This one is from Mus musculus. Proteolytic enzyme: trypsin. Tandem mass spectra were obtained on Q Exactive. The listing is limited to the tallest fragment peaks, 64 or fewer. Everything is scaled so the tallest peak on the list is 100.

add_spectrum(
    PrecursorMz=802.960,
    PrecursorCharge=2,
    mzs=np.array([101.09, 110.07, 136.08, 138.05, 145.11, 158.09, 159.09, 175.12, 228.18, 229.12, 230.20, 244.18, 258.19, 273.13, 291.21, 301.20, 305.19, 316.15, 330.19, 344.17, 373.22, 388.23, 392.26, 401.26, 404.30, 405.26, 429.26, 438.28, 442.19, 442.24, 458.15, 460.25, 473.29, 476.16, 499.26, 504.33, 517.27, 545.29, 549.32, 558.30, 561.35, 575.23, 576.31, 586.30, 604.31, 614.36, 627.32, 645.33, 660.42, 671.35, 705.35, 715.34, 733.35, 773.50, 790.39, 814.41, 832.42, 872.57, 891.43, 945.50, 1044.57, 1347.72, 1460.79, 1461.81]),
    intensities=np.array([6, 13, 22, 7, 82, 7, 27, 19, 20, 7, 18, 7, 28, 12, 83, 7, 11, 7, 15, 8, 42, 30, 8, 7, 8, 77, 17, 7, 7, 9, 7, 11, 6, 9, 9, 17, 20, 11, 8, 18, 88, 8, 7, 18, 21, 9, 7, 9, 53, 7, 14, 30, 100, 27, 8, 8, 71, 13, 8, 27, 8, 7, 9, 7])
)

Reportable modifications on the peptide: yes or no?
Yes, modified as follows: an iTRAQ 4-plex tag on the N-terminus and an iTRAQ 4-plex tag on K13.

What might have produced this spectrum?
[+144.1021]-IDSGSEVIVGVNK[+144.1021]
Reliability: confident
Lower-ranked matches: none close

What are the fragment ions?
tag ion = 145.11 | internal EV = 229.12 | a1 = 230.20 | b1 = 258.19 | y1 = 291.21 | internal SEV = 316.15 | b2 = 373.22 | y2-NH3 = 388.23 | y2 = 405.26 | b3-H2O = 442.24 | b3 = 460.25 | b4-H2O = 499.26 | y3 = 504.33 | b4 = 517.27 | y4 = 561.35 | a5 = 576.31 | b5-H2O = 586.30 | b5 = 604.31 | y5 = 660.42 | a6 = 705.35 | b6-H2O = 715.34 | b6 = 733.35 | y6 = 773.50 | b7-H2O = 814.41 | b7 = 832.42 | y7 = 872.57 | b8 = 945.50 | b9 = 1044.57 | y12 = 1347.72

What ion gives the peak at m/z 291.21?
m/z 291.21 represents y1, namely the last residue (K), charge 1+.